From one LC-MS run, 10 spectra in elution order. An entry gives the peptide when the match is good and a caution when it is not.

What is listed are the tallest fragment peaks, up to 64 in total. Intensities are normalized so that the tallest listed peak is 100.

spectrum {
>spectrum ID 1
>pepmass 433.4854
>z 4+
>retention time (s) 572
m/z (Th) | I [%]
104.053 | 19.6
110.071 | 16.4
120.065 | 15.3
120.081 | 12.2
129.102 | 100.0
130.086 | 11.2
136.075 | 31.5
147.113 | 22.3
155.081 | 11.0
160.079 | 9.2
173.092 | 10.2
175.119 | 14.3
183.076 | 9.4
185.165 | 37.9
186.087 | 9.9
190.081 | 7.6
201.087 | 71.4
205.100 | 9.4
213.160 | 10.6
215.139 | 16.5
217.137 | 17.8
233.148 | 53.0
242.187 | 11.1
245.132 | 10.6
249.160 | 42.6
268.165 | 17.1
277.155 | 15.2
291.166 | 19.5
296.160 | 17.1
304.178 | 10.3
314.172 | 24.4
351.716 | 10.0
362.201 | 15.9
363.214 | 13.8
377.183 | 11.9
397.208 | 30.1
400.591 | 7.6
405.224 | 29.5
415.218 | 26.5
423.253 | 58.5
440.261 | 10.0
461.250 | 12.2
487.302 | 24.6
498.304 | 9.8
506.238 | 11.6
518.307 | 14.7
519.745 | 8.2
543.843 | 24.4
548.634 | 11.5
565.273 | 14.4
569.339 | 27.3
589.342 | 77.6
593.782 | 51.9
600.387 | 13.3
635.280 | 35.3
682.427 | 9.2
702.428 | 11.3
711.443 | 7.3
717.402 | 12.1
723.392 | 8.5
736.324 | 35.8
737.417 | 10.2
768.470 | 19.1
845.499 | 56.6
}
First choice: SGGGRQHLKSPWGHVK
Estimated confidence: fairly confident, 90%
Close rivals: -
Modified residues: none
Chemical formula: C76H119N27O20
Fragment annotation: 147.113 y1, 440.261 y4, 723.392 y6, 362.201 y6^2, 548.634 y15^3, 397.208 b8^2, 461.250 b9^2, 129.102 y1-H2O, 130.086 y1-NH3, 110.071 imm. H

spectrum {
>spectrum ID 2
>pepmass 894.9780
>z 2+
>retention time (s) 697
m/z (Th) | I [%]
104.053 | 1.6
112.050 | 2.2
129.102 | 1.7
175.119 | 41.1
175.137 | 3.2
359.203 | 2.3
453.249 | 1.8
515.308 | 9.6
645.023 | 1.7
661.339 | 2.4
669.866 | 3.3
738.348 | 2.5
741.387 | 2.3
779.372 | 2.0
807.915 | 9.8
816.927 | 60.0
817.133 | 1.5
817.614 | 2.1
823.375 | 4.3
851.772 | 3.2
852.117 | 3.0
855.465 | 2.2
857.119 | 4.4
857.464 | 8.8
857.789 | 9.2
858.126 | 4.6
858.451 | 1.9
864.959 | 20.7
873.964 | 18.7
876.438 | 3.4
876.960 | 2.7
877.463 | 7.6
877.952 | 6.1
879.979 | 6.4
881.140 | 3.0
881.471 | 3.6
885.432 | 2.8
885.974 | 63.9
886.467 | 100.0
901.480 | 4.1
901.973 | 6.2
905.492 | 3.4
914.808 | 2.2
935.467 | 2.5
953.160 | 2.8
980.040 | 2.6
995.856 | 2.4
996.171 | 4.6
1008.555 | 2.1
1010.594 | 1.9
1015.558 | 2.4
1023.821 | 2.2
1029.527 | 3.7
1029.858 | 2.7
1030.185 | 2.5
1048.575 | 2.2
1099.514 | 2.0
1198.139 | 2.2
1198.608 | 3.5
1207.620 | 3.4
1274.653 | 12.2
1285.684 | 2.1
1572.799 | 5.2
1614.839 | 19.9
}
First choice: HALEQAERLPEPSRR
Estimated confidence: fairly confident, 90%
Close rivals: -
Modified residues: none
Chemical formula: C75H125N27O24
Fragment annotation: 175.119 y1, 515.308 y4, 741.387 y6, 1010.594 y8, 669.866 y11^2, 779.372 b7, 935.467 b8, 1274.653 b11, 1614.839 b14, 807.915 b14^2, 661.339 y11-NH3^2, 885.974 p-H2O^2, 886.467 p-NH3^2

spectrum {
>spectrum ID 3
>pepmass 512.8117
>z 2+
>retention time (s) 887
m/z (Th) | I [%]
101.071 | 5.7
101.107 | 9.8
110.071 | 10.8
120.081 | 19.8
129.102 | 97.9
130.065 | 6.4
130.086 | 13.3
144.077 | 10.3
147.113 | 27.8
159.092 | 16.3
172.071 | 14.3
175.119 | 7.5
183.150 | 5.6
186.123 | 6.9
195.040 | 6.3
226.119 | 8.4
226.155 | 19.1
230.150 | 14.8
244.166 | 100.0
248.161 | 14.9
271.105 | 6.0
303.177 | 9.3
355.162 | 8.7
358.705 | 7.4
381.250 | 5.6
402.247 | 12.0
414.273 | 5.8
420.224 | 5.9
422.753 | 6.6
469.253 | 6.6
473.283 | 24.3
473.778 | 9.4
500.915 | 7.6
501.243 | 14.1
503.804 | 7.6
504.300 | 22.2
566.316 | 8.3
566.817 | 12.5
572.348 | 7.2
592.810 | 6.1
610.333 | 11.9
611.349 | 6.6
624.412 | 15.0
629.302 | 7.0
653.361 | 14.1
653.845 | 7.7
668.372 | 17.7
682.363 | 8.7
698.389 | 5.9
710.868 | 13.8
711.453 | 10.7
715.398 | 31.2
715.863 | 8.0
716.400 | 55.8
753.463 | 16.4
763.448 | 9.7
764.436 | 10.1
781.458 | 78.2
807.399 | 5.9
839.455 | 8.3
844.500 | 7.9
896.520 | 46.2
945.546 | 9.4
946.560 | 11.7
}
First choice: KGQSPLGLPK
Estimated confidence: confident, 99%
Close rivals: -
Modified residues: none
Chemical formula: C46H81N13O13
Fragment annotation: 147.113 y1, 244.166 y2, 414.273 y4, 624.412 y6, 896.520 y9, 186.123 b2, 611.349 b6, 668.372 b7, 781.458 b8, 129.102 y1-H2O, 130.086 y1-NH3, 226.155 y2-H2O, 763.448 b8-H2O, 764.436 b8-NH3, 101.107 a1, 753.463 a8, 503.804 p-H2O^2, 504.300 p-NH3^2, 381.250 internal PLGL, 101.071 imm. Q

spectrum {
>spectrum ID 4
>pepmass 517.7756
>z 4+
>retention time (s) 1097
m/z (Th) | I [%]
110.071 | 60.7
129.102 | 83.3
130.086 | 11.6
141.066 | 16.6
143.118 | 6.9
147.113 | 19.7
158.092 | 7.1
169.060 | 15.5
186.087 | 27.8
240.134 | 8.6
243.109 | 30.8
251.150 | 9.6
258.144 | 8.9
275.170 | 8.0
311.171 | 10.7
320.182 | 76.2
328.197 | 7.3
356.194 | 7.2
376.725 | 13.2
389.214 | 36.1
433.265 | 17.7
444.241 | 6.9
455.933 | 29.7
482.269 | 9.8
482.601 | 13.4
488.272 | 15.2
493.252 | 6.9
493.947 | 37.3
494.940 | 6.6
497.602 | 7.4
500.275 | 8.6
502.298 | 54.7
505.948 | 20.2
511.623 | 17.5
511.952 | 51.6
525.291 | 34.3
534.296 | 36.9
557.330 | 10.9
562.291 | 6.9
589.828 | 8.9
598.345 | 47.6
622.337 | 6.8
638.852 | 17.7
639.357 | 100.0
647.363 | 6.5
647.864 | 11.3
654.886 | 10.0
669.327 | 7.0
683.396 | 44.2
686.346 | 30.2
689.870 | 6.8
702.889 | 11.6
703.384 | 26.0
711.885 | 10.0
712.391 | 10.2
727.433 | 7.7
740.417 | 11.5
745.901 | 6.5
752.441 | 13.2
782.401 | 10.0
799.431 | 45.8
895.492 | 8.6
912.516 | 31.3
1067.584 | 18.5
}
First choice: LSHLDERELDLGKTANTR
Estimated confidence: tentative, 60%
Close rivals: -
Fragment annotation: 562.291 y5, 488.272 y9^2, 158.092 y1-NH3, 110.071 imm. H
Likely interfering peptide: ANGLKSDLIHINQK (3+, m/z 517.63): 147.113 y1, 186.087 b2, 243.109 b3, 275.170 y2, 356.194 b4, 389.214 y3, 502.298 y4, 639.357 y5, 686.346 b7, 752.441 y6, 799.431 b8, 912.516 b9, 1067.584 y9

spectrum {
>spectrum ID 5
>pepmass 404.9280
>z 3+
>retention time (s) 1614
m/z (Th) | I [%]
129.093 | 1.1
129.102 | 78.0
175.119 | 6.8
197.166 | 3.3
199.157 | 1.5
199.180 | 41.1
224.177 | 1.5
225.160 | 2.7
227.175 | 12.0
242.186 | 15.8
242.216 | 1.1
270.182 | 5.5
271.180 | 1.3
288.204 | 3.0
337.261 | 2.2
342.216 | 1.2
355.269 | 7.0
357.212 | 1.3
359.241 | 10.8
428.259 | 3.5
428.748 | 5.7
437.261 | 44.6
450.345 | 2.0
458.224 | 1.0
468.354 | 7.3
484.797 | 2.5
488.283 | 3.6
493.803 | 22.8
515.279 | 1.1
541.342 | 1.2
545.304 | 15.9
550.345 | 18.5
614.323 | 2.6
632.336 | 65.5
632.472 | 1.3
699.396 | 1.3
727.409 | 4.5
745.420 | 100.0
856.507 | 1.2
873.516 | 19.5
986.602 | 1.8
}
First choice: ILLKLSGEALR
Estimated confidence: confident, 99%
Close rivals: -
Modified residues: none
Chemical formula: C55H101N15O15
Fragment annotation: 175.119 y1, 288.204 y2, 359.241 y3, 488.283 y4, 545.304 y5, 632.336 y6, 745.420 y7, 873.516 y8, 437.261 y8^2, 986.602 y9, 493.803 y9^2, 550.345 y10^2, 227.175 b2, 468.354 b4, 271.180 y2-NH3, 342.216 y3-NH3, 614.323 y6-H2O, 727.409 y7-H2O, 428.259 y8-H2O^2, 428.748 y8-NH3^2, 484.797 y9-H2O^2, 541.342 y10-H2O^2, 450.345 b4-H2O, 199.180 a2, 242.186 internal LK, 355.269 internal LLK

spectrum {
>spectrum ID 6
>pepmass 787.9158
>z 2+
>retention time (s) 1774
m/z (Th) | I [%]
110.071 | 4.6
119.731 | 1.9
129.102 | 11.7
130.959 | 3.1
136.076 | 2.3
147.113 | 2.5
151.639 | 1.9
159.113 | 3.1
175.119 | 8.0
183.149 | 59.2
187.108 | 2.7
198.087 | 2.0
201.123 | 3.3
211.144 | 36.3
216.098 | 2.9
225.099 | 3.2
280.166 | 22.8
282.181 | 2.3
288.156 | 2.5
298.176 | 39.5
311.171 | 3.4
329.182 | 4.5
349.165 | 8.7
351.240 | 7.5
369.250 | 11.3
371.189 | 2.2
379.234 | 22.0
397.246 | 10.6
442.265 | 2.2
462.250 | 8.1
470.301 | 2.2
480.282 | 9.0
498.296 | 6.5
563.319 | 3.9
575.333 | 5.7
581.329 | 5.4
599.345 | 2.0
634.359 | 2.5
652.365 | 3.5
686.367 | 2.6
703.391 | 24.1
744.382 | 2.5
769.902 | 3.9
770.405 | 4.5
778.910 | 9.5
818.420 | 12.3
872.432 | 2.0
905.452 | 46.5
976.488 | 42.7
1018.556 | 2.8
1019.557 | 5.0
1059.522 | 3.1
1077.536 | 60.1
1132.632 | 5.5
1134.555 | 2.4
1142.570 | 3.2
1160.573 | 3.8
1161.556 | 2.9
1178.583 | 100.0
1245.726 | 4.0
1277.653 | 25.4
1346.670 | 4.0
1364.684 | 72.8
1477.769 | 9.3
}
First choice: VTPVLNSFLEPCGAK
Estimated confidence: fairly confident, 90%
Close rivals: -
Modified residues: none
Chemical formula: C71H115N17O21S
Fragment annotation: 147.113 y1, 1178.583 y11, 1277.653 y12, 201.123 b2, 298.176 b3, 397.246 b4, 129.102 y1-H2O, 1160.573 y11-H2O, 1161.556 y11-NH3, 280.166 b3-H2O, 379.234 b4-H2O, 369.250 a4, 778.910 p-H2O^2

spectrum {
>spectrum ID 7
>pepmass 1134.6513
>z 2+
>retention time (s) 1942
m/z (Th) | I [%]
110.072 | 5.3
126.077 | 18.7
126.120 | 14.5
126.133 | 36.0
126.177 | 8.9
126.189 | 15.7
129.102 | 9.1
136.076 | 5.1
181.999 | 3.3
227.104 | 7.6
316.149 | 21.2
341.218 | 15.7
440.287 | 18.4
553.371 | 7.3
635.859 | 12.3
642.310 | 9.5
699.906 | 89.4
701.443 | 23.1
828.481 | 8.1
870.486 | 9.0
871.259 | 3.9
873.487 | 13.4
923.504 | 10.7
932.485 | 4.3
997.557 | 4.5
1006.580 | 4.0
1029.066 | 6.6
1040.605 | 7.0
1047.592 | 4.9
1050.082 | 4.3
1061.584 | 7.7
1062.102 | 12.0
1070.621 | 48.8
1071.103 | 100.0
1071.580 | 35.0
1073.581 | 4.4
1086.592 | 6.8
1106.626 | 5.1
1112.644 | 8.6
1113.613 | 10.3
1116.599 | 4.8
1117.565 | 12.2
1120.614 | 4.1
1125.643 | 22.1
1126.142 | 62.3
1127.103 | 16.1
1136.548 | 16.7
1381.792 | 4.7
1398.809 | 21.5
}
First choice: IVQVITTDGILIEGDLRREK
Estimated confidence: fairly confident, 90%
Close rivals: -
Modified residues: none
Chemical formula: C99H174N28O32
Fragment annotation: 701.443 y5, 873.487 y7, 1398.809 y12, 699.906 y12^2, 341.218 b3, 440.287 b4, 553.371 b5, 870.486 b8, 1040.605 b10, 1061.584 b19^2, 129.102 y1-H2O, 1381.792 y12-NH3, 1125.643 p-H2O^2, 1126.142 p-NH3^2

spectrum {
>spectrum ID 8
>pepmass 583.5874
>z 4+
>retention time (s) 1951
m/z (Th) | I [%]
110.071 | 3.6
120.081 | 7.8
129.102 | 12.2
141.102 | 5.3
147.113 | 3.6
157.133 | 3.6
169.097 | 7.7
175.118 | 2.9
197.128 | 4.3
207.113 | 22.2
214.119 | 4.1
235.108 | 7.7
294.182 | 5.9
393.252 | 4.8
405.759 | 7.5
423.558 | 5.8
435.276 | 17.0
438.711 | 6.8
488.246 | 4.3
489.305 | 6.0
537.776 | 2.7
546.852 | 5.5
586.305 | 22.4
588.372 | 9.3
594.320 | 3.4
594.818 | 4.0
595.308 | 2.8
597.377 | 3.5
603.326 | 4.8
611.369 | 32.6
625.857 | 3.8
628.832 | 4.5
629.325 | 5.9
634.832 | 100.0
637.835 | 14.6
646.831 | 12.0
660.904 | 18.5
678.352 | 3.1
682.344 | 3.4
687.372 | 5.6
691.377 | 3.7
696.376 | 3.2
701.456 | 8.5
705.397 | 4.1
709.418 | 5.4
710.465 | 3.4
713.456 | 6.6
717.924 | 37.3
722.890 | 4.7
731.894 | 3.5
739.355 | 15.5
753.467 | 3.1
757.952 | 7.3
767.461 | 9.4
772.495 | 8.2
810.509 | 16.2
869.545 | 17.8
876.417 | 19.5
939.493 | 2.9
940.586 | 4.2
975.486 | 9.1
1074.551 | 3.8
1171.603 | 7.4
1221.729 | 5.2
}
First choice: QKARPYLFSNSVAPAIVAASIK
Estimated confidence: fairly confident, 90%
Close rivals: -
Modified residues: none
Chemical formula: C107H175N29O29
Fragment annotation: 147.113 y1, 489.305 y5, 588.372 y6, 701.456 y7, 772.495 y8, 869.545 y9, 435.276 y9^2, 940.586 y10, 603.326 b10^2, 696.376 b12^2, 731.894 b13^2, 691.377 b20^3, 129.102 y1-H2O, 120.081 b2-H2O^2, 594.320 b10-H2O^2, 637.835 b11-H2O^2, 687.372 b12-H2O^2, 722.890 b13-H2O^2, 594.818 b10-H2O^2 isotope

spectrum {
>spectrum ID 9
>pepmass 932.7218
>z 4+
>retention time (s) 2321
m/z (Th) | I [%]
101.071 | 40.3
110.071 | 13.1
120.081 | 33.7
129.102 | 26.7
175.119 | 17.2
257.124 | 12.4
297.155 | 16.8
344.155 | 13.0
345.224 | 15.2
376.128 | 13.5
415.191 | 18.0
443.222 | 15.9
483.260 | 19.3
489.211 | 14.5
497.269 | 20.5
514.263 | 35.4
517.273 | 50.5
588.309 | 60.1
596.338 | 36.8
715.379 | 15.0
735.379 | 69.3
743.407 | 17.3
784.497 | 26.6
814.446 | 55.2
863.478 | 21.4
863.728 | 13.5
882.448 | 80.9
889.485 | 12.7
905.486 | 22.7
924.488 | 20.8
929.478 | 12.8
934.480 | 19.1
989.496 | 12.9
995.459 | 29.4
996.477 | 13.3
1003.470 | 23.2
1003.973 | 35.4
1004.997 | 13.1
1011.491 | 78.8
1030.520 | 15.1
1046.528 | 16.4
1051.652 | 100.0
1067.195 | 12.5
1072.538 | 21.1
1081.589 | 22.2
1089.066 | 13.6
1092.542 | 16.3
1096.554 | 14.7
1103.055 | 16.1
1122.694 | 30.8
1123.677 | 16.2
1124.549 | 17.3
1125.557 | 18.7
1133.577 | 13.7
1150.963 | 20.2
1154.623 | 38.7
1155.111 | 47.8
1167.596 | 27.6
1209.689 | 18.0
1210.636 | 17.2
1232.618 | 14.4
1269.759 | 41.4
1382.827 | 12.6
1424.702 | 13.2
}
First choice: VSQQAPLADGTYKIHIPPMQQADNLEFFAGDAVR
Estimated confidence: fairly confident, 90%
Close rivals: -
Modified residues: none
Chemical formula: C166H255N45O51S
Fragment annotation: 175.119 y1, 345.224 y3, 517.273 y5, 588.309 y6, 735.379 y7, 882.448 y8, 1011.491 y9, 1003.470 y18^2, 443.222 b4, 514.263 b5, 297.155 b3-H2O, 344.155 internal SQQ, 415.191 internal SQQA, 101.071 imm. Q, 110.071 imm. H, 120.081 imm. F, 1003.973 y18^2 isotope

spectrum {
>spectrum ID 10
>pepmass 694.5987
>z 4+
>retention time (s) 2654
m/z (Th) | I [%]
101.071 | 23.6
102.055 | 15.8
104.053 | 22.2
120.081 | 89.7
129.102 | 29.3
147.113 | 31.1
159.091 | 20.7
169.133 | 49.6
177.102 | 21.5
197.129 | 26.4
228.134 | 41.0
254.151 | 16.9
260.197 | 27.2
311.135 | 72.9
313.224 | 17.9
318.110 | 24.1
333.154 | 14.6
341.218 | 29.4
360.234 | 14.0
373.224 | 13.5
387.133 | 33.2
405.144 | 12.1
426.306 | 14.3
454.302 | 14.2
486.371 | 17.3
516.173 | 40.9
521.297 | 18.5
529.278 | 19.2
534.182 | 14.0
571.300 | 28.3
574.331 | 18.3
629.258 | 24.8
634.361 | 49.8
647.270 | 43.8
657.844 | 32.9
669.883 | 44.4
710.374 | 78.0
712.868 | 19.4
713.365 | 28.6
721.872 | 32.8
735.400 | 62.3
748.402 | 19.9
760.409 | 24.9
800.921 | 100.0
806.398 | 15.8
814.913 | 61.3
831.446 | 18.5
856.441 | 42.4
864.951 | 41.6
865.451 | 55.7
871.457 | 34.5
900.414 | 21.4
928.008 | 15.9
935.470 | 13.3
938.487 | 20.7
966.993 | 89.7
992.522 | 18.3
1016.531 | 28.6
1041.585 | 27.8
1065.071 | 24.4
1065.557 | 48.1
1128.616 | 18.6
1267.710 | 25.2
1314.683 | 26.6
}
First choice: ESGMELPVGFQMMAPHFREDLLLK
Estimated confidence: confident, 99%
Close rivals: -
Modified residues: none
Chemical formula: C124H195N31O35S3
Fragment annotation: 147.113 y1, 260.197 y2, 486.371 y4, 1267.710 y10, 634.361 y10^2, 669.883 y11^2, 735.400 y12^2, 800.921 y13^2, 864.951 y14^2, 938.487 y15^2, 966.993 y16^2, 1016.531 y17^2, 710.374 y18^3, 405.144 b4, 534.182 b5, 647.270 b6, 900.414 b9, 129.102 y1-H2O, 856.441 y14-NH3^2, 387.133 b4-H2O, 516.173 b5-H2O, 629.258 b6-H2O, 102.055 a1, 169.133 internal PV-CO, 197.129 internal PV, 254.151 internal PVG, 318.110 internal GME, 333.154 internal GFQ, 529.278 internal PVGFQ, 101.071 imm. Q, 104.053 imm. M, 120.081 imm. F, 865.451 y14^2 isotope
Likely interfering peptide: AGVLLWQGESPLAWVDGKR (3+, m/z 694.71): 228.134 b3, 341.218 b4, 360.234 y3, 454.302 b5, 574.331 y5, 760.409 y6, 831.446 y7, 1041.585 y9, 1128.616 y10, 1314.683 y12

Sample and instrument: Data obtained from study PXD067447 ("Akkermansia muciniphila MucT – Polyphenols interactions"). This sample is of Akkermansia muciniphila ATCC BAA-835 origin. Recorded for this sample: strain: MucT (ATCC BAA-835); material: cells; medium: basal medium; treatment: vehicle control; time: 12 h. Enzymatic digestion was performed using trypsin. MS instrument: Orbitrap Exploris 480 | fragmentation: HCD.